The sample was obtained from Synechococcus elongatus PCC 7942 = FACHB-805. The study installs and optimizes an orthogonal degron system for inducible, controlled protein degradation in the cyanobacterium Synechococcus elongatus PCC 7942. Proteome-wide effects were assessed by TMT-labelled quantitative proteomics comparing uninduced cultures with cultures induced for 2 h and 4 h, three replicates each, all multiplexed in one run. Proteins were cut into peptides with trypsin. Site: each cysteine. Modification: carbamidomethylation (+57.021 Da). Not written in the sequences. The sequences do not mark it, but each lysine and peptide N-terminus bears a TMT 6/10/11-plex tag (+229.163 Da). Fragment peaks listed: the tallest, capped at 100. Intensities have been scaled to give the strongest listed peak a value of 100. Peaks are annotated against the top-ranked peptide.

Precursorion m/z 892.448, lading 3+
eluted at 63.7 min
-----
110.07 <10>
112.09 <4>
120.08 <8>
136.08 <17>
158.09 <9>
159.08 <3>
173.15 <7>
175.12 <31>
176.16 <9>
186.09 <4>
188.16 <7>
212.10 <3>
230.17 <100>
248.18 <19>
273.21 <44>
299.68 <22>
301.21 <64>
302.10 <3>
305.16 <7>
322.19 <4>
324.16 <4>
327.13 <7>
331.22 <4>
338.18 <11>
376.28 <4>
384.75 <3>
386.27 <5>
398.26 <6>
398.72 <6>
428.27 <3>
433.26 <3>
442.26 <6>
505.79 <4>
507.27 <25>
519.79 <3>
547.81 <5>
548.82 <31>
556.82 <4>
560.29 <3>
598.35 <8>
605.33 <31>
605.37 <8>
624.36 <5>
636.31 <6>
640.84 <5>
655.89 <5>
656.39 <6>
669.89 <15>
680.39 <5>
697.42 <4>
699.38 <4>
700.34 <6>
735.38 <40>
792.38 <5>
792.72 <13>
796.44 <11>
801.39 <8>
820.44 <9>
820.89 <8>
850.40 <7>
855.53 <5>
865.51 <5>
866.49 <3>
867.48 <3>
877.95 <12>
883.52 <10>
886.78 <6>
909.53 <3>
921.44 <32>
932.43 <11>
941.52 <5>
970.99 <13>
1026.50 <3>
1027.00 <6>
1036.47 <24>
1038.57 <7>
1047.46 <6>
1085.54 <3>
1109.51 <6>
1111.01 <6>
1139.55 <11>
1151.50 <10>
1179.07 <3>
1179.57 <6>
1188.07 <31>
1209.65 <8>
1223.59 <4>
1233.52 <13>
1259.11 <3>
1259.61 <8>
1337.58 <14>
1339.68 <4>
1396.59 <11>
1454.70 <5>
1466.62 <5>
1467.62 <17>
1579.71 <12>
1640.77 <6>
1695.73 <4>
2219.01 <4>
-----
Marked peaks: [(112.09, "R-NH3 immonium"), (120.08, "F immonium"), (158.09, "y1-NH3+"), (175.12, "y1+"), (186.09, "GQ internal"), (230.17, "whole tag"), (273.21, "a1+"), (301.21, "b1+"), (302.10, "DDA internal"), (305.16, "y2-NH3+"), (322.19, "y2+"), (324.16, "PPE internal"), (398.26, "b2+"), (507.27, "y4+"), (548.82, "b6++"), (605.37, "b7++"), (624.36, "b4+"), (636.31, "y5+"), (669.89, "b8++"), (699.38, "PEKD internal"), (735.38, "y6+"), (792.38, "y18+++"), (796.44, "PPEKD internal"), (820.44, "b10++"), (850.40, "y7+"), (877.95, "b11++"), (886.78, "p-NH3+++"), (909.53, "PPEKDL internal"), (921.44, "y8+"), (941.52, "PEKDLE internal"), (970.99, "b13++"), (1026.50, "y15++"), (1027.00, "y15++ M+1"), (1036.47, "y9+"), (1139.55, "y17++"), (1151.50, "y10+"), (1179.07, "y18-H2O++"), (1179.57, "y18-NH3++"), (1188.07, "y18++"), (1337.58, "y11+"), (1466.62, "y12+"), (1579.71, "y13+")]
Best candidate: APPEKDLEWDDADVEGQFR
Confidence: very high
Matched intensity: 61%
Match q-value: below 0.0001
Stretches of unproven order: P3-E4, K5-D6, G16-Q17